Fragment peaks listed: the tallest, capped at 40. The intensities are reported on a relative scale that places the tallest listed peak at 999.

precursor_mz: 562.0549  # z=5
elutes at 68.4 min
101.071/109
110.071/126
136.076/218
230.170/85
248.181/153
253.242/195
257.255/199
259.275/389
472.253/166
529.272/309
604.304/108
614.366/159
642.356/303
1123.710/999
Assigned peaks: 101.071 -> Q immonium | 110.071 -> H immonium | 136.076 -> Y immonium | 472.253 -> b4 | 529.272 -> b5 | 604.304 -> y5 | 614.366 -> a6 | 642.356 -> b6
Best match: SRLDGLQAQYDDEC[Carbamidomethyl]REHESDVQR (60%); else another sequence or form (40%)
Precursor neutral mass: 2805.238 Da

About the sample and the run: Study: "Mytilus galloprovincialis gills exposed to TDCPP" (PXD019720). In terms of species, the sample is from Mytilus galloprovincialis. Digested with trypsin. Measured on LTQ Orbitrap Elite.